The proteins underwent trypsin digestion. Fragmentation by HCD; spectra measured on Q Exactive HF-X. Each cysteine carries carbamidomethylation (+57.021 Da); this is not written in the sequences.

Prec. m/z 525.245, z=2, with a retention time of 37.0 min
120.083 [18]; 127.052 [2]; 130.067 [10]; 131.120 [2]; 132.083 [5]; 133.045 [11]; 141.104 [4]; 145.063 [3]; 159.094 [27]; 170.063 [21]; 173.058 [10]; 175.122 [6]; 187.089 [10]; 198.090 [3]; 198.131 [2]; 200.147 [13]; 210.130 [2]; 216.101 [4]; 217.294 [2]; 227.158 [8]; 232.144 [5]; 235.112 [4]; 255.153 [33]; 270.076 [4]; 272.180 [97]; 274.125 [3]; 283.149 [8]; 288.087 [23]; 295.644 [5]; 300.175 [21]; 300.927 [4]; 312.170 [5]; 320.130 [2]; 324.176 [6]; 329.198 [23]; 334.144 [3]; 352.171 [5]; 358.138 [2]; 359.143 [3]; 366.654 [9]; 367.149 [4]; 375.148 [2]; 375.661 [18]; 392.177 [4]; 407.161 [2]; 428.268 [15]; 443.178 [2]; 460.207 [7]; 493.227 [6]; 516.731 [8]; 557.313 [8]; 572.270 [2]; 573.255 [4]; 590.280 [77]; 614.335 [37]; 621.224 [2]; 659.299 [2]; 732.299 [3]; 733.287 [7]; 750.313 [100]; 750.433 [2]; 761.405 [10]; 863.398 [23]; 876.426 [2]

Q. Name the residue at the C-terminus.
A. Arginine, i.e. R.

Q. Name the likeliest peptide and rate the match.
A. WICPTCGR, 99%

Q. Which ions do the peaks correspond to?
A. [(133.045, "immonium C(cam)"), (159.094, "immonium W"), (175.122, "y1"), (232.144, "y2"), (272.180, "a2"), (274.125, "internal IC"), (295.644, "y5(2+)"), (300.175, "b2"), (359.143, "internal CPT"), (366.654, "y6-H2O(2+)"), (367.149, "y6-NH3(2+)"), (375.148, "y3-NH3"), (375.661, "y6(2+)"), (392.177, "y3"), (460.207, "b3"), (493.227, "y4"), (516.731, "parent-NH3(2+)"), (572.270, "y5-H2O"), (573.255, "y5-NH3"), (590.280, "y5"), (732.299, "y6-H2O"), (733.287, "y6-NH3"), (750.313, "y6"), (863.398, "y7")]
Another precursor seems to contribute: DGDFGEVPGR, 2+, precursor 524.74. Ions: b2 173.058, b3 288.087, y3 329.198, y4 428.268, y5 557.313, y6 614.335, b6 621.224, y7 761.405